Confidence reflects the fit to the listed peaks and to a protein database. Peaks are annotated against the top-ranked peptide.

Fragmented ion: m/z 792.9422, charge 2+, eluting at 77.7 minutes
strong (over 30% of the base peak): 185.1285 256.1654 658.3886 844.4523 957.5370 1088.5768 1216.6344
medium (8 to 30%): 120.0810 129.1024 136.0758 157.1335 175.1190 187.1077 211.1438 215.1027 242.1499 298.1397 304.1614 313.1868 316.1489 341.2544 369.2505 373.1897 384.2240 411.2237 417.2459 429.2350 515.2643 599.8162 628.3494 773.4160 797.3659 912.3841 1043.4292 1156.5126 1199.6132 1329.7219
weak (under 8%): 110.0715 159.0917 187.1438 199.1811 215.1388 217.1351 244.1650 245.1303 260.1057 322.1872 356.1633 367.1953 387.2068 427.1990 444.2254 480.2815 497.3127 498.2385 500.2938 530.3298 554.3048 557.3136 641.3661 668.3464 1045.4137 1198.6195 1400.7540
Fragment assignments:
mz,ion
175.1190,y1
304.1614,y2
417.2459,y3
530.3298,y4
658.3886,y5
773.4160,y6
844.4523,y7
957.5370,y8
1088.5768,y9
1216.6344,y10
1329.7219,y11
1400.7540,y12
185.1285,b2
256.1654,b3
369.2505,b4
497.3127,b5
628.3494,b6
641.3661,y5-NH3
1198.6195,y10-H2O
1199.6132,y10-NH3
599.8162,y10-H2O²⁺
480.2815,b5-NH3
157.1335,a2
341.2544,a4
217.1351,internal ML-CO
242.1499,internal LQ
245.1303,internal ML
260.1057,internal QM
313.1868,internal ALQ
373.1897,internal LQM
384.2240,internal AALQ
444.2254,internal ALQM
Likeliest peptide: IAALQMLADQLIER
Match probability: 99%
Modifications: none; Chemical formula: C69H121N19O21S; Precursor error: -0.4 ppm; Cleavages seen: 12 of 13; Source protein: Spectrin alpha chain (PSYICH_LOCUS6512, A0A9P0G8J2); Stretches of unproven order: I1-A2

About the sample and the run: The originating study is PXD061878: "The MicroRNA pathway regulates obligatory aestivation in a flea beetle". The sample was taken from Psylliodes chrysocephalus. Experimental condition: material: whole body, adult females (pool of 4). Protein digestion was performed with trypsin. Mass spectrometer Q Exactive, fragmentation HCD.